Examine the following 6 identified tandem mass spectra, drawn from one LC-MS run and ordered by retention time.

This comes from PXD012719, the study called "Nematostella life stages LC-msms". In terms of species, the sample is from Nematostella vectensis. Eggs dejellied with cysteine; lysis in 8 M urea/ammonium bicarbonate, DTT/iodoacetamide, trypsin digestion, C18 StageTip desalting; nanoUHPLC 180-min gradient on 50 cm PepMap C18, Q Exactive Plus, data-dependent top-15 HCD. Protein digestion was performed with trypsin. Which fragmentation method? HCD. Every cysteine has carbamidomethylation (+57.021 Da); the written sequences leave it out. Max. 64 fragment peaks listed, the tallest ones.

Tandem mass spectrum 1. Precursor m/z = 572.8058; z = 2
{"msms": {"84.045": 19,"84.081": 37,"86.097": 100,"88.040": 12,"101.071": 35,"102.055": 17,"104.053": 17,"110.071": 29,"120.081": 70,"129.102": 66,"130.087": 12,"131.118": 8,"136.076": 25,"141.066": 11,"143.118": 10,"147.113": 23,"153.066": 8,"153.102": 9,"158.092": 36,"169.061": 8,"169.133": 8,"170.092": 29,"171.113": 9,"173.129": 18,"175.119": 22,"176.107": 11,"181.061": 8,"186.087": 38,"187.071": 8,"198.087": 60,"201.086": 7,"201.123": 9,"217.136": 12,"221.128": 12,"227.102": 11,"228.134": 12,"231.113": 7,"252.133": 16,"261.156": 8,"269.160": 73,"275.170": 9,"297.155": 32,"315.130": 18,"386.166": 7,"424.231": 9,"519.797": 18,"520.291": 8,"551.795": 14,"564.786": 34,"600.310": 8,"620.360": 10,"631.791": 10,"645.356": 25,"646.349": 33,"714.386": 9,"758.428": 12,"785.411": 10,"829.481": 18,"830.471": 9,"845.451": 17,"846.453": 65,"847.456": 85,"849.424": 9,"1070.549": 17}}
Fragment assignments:
147.113	y1
275.170	y2
645.356	y6
829.481	y8
186.087	b2
315.130	b3
386.166	b4
129.102	y1-H2O
130.087	y1-NH3
169.061	b2-NH3
158.092	a2
84.045	imm E-H2O
84.081	imm K-NH3
86.097	imm L/I
101.071	imm Q
102.055	imm E
Possible sequences: {"NAEALGEALQK with an M+1 precursor": 0.90}
Explained intensity: 33%
Observed mass: 1143.597 Da (M+1 peak)

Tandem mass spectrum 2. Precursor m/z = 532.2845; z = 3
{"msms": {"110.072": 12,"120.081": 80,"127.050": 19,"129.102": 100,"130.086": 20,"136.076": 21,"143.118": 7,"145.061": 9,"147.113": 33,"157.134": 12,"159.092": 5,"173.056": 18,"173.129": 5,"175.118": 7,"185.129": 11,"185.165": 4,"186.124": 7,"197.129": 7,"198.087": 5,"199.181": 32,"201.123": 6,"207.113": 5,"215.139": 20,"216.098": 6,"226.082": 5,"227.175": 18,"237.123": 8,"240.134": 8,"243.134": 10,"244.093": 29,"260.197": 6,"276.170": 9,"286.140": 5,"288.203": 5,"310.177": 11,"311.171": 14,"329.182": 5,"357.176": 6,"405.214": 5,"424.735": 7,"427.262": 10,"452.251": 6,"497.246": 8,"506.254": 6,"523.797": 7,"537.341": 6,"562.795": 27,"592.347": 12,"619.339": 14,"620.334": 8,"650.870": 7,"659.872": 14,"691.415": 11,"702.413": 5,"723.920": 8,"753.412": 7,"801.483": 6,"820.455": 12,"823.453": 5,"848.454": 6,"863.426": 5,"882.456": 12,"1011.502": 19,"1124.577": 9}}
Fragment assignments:
147.113	y1
310.177	y2
537.341	y4
753.412	y6
882.456	y7
1011.502	y8
506.254	y8++
1124.577	y9
562.795	y9++
619.339	y10++
173.056	b2
244.093	b3
357.176	b4
129.102	y1-H2O
130.086	y1-NH3
497.246	y8-H2O++
226.082	b3-H2O
452.251	b5-H2O
145.061	a2
216.098	a3
329.182	a4
136.076	imm Y
Possible sequences: {"GDALILEETDKVYK with an M+1 precursor": 0.99}
Explained intensity: 45%
Observed mass: 1593.832 Da (M+1 peak)

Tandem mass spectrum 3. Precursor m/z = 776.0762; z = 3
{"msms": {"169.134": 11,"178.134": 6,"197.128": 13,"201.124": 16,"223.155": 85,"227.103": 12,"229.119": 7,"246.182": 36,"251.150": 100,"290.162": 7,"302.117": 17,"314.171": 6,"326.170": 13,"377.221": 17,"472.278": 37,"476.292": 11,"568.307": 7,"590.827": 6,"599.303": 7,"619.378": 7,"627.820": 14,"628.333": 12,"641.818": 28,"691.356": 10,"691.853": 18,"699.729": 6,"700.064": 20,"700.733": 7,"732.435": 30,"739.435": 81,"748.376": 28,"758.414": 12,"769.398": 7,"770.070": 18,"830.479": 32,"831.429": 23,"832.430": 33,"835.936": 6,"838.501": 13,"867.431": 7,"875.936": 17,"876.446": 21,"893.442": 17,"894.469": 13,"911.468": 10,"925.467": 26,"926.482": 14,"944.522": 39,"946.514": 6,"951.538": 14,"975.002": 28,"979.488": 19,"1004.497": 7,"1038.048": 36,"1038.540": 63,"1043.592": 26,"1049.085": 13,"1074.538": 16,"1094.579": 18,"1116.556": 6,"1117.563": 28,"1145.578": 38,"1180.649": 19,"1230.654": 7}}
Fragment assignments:
246.182	y2
377.221	y3
476.292	y4
830.479	y8
944.522	y9
1043.592	y10
1180.649	y11
590.827	y11++
835.936	y16++
1038.048	y20++
1094.579	y21++
251.150	b2
769.398	b7
1074.538	b10
1145.578	b11
641.818	b12++
691.356	b13++
748.376	b14++
875.936	b17++
925.467	b18++
975.002	b19++
290.162	b3-H2O
867.431	b17-NH3++
223.155	a2
770.070	precursor-NH3+++
691.853	b13++ 13C
Possible sequences: {"HLGSFINSFAAHVNPTGVVMVK with an M+1 precursor": 0.99}
Explained intensity: 51%
Observed mass: 2325.207 Da (M+1 peak)

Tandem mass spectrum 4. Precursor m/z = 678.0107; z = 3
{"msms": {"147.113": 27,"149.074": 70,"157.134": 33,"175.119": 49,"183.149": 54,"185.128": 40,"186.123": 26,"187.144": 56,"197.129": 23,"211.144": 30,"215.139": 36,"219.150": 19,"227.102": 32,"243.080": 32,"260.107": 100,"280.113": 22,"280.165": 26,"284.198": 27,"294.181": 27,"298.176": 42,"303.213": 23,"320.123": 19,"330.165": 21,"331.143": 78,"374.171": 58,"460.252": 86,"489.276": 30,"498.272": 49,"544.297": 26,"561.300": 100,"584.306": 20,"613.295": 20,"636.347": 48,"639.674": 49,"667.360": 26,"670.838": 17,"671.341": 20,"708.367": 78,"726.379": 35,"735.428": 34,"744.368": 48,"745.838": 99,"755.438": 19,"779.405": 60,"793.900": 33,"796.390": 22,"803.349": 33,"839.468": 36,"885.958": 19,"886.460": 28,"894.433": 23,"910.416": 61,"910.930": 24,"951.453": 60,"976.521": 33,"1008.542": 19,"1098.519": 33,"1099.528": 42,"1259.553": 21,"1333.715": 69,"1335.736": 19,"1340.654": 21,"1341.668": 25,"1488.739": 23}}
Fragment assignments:
147.113	y1
294.181	y2
498.272	y4
613.295	y5
726.379	y6
839.468	y7
976.521	y8
1340.654	y11
670.838	y11++
744.368	y12++
793.900	y13++
885.958	y15++
260.107	b2
331.143	b3
708.367	y6-H2O
561.300	y9-H2O++
243.080	b2-NH3
671.341	precursor-H2O+++
284.198	internal AIV
320.123	internal DGF
886.460	y15++ 13C
1341.668	y11 13C
Possible sequences: {"MQAIVFSNYHLIDGFFK with an M+2 precursor": 0.99}
Explained intensity: 35%
Observed mass: 2031.010 Da (M+2 peak)

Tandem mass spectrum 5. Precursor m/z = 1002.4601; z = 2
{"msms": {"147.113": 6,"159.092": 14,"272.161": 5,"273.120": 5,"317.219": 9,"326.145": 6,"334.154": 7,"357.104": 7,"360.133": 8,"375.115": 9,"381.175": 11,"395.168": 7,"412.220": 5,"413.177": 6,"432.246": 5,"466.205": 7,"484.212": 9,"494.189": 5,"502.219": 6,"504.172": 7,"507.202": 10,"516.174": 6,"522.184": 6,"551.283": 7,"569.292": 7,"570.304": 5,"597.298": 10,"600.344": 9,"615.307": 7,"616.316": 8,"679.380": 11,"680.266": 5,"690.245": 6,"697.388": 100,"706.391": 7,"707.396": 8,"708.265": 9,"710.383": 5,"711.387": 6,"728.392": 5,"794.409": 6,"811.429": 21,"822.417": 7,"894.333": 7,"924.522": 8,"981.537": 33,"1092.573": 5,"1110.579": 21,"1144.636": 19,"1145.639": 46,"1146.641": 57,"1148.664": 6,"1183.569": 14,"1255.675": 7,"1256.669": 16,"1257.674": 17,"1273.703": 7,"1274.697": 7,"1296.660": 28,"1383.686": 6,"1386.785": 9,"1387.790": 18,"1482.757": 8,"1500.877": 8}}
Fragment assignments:
147.113	y1
317.219	y3
432.246	y4
697.388	y7
811.429	y8
924.522	y9
981.537	y10
1110.579	y11
1296.660	y12
375.115	b4
522.184	b5
708.265	b6
679.380	y7-H2O
794.409	y8-NH3
1092.573	y11-H2O
357.104	b4-H2O
504.172	b5-H2O
690.245	b6-H2O
494.189	a5
680.266	a6
334.154	internal FW
381.175	internal PPAD
551.283	internal PPADGI
159.092	imm W
Possible sequences: {"SDGDFWWEGLNPPADGIK": 0.99}
Explained intensity: 45%
Observed mass: 2002.906 Da
Peptide ends: one end was not made by the enzyme

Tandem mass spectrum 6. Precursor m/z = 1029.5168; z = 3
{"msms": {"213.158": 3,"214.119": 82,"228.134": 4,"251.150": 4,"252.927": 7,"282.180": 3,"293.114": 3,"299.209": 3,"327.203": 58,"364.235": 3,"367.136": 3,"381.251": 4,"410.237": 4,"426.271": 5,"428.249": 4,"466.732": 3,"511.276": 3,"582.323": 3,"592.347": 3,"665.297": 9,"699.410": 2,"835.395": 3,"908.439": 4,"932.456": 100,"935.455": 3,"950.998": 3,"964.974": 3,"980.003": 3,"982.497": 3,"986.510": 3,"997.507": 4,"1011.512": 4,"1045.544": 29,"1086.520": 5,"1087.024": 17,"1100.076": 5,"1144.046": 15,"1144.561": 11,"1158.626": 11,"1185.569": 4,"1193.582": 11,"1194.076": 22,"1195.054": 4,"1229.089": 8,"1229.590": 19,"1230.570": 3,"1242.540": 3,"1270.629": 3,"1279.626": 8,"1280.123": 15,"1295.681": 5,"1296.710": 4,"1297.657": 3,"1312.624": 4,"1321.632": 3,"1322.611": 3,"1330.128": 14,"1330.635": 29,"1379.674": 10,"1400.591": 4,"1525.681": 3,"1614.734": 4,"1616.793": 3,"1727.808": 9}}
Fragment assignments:
665.297	y6
835.395	y8
932.456	y9
466.732	y9++
1045.544	y10
1158.626	y11
1295.681	y12
908.439	y16++
964.974	y17++
1086.520	y19++
1144.046	y20++
1193.582	y21++
1229.089	y22++
1279.626	y23++
1330.128	y24++
1379.674	y25++
214.119	b2
327.203	b3
426.271	b4
699.410	b7
1270.629	y23-H2O++
1321.632	y24-NH3++
1011.512	b18-H2O++
299.209	a3
213.158	internal IV
228.134	internal NI
251.150	internal HI
364.235	internal HII
381.251	internal IIPG
428.249	internal NIVT
1087.024	y19++ 13C
1194.076	y21++ 13C
1229.590	y22++ 13C
1280.123	y23++ 13C
1330.635	y24++ 13C
Possible sequences: {"VNIVTTAVDNELNDQYHIIPGIGNFGDR with an M+2 precursor": 0.99}
Explained intensity: 82%
Observed mass: 3085.529 Da (M+2 peak)